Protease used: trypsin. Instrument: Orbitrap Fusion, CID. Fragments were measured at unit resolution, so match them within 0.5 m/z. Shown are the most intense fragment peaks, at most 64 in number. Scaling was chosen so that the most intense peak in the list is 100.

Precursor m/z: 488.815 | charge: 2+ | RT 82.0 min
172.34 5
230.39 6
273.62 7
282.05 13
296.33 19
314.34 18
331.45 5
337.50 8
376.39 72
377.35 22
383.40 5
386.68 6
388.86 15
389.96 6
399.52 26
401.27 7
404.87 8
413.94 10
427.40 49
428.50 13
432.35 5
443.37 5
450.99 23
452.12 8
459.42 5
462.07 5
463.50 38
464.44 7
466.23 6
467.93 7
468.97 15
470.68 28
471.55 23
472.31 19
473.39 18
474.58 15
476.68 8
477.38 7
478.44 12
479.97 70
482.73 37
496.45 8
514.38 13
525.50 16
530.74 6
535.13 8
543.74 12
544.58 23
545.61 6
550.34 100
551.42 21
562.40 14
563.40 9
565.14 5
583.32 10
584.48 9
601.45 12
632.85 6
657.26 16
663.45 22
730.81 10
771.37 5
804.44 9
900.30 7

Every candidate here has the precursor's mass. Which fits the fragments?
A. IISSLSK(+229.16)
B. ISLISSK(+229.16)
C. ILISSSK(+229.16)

Option B.

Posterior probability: 99%
Ions assigned:
- 550.34: y3
- 376.39: y1
- 479.97: parent-18^2+
- 427.40: b4
- 463.50: y2
- 663.45: y4
- 377.35: y1 M+1
- 551.42: y3 M+1
- 296.33: b3-18
- 314.34: b3
- 388.86: y5^2+
- 514.38: b5
- 428.50: b4 M+1
- 601.45: b6
- 496.45: b5-18
- 464.44: y2 M+1
- 432.35: y6^2+